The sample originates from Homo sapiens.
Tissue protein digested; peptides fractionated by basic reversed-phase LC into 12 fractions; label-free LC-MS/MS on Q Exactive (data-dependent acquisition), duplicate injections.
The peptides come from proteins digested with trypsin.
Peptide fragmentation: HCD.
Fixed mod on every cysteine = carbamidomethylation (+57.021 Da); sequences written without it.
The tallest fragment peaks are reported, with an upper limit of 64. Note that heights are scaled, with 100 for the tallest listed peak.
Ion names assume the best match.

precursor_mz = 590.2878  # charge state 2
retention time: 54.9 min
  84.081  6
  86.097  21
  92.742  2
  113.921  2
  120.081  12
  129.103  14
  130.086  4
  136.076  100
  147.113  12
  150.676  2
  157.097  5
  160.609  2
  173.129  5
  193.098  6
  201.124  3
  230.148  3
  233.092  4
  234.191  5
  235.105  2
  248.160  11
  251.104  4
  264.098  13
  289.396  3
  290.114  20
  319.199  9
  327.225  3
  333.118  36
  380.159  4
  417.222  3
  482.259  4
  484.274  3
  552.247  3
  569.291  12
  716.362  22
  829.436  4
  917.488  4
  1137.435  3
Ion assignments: 147.113 y1 | 248.160 y2 | 319.199 y3 | 482.259 y4 | 569.291 y5 | 716.362 y6 | 829.436 y7 | 264.098 b2 | 129.103 y1-H2O | 130.086 y1-NH3 | 230.148 y2-H2O | 333.118 b3-H2O | 173.129 int SI-CO | 201.124 int SI | 233.092 int YS-H2O | 235.105 int FS | 251.104 int YS | 84.081 immonium K-NH3 | 86.097 immonium L/I | 120.081 immonium F | 136.076 immonium Y
Top hit: [+43.0058]-GYSIFSYATK, almost certain, 99%
Formula: C55H78N12O17
Monoisotopic mass: 1178.5608 Da
Mass error: +0.2 ppm
Explained intensity: 81%
Bonds covered: 8 of 9
Measured neutral mass: 1178.561 Da
Stretches of unproven order: G1-Y2